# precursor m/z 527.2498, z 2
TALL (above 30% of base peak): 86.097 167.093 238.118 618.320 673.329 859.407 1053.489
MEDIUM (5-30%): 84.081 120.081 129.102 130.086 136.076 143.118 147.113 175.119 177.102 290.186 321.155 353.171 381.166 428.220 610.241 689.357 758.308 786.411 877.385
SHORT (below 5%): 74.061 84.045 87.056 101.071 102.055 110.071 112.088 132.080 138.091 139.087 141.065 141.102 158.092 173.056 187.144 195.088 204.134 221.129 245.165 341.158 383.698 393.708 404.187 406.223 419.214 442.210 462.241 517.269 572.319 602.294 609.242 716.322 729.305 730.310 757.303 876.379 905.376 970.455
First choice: H(cam)WATYYR
Confidence: 60%
Close rivals: (cam)-HWATYYR (30%)
Protein: RagB/SusD domain protein (Fjoh_0404, A5FMX2) | Observed mass: 1052.485 Da
Peak labels, taking the likeliest candidate: 175.12: y1 +R, 602.29: y4 +TYY, 673.33: y5 +A, 859.41: y6 +W, 381.17: b2 +H(cam)W, 716.32: b5 +ATY, 158.09: y1-17, 321.16: y2-17, 167.09: a1, 353.17: a2, 1053.49: precursor, 74.06: imm. T, 110.07: imm. H, 112.09: imm. R-17, 136.08: imm. Y

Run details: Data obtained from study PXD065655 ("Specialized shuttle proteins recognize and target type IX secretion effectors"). Biological source: Flavobacterium johnsoniae. Sample conditions: strain: CJ1827 (streptomycin-resistant derivative of ATCC 17061); material: cell lysate; medium: Casitone Yeast Extract (CYE); extract: anti-GFP co-immunoprecipitation after DSSO cross-linking. Proteins were digested with trypsin. MS/MS acquired on Q Exactive Plus. Fragments with a clear isotope pattern were recalculated as singly charged ions.